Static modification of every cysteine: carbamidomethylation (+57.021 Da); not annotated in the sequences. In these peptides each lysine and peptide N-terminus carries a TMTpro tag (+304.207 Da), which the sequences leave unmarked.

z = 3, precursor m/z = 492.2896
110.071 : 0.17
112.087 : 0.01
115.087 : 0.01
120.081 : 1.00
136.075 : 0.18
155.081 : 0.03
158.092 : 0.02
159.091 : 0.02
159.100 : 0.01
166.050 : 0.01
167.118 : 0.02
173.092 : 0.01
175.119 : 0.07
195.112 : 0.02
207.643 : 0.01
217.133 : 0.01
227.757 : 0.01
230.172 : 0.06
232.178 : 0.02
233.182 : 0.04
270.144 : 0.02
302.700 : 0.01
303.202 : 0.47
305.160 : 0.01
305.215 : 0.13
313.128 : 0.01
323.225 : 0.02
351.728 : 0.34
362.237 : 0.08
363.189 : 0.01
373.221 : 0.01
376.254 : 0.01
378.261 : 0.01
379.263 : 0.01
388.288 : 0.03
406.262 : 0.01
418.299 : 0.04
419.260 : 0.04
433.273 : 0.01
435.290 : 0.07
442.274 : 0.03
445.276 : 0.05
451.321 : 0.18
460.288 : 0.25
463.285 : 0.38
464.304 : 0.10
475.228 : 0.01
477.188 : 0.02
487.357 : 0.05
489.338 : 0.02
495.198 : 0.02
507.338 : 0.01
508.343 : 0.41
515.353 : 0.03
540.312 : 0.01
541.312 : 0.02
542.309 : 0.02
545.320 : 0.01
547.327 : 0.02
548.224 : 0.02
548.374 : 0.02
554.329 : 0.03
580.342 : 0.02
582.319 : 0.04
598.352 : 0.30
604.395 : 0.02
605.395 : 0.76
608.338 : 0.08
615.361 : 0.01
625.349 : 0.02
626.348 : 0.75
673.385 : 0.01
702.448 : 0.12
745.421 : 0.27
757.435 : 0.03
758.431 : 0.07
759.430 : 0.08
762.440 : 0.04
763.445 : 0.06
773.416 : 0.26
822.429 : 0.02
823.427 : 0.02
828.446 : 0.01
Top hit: GTYFPPGK - high
Monoisotopic mass: 1473.8477 Da
Precursor error: -0.5 ppm
Neutral mass: 1473.847 Da
Order not shown by the fragments: none
Peaks accounted for:
120.081: F immonium
605.395: y3
626.348: b3
303.202: y3^2+
508.343: y2
463.285: b2
351.728: y4^2+
598.352: a3
745.421: a4
773.416: b4
451.321: y1
136.075: Y immonium
305.215: whole tag
702.448: y4
608.338: b3-H2O
362.237: b1
435.290: a2
445.276: b2-H2O
155.081: int. PG
167.118: int. PP-CO
195.112: int. PP

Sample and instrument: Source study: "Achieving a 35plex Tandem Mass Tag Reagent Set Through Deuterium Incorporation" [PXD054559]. The sample comes from Homo sapiens. Sample conditions: material: cells. The proteins had been digested by trypsin. Note that fragmentation was by HCD.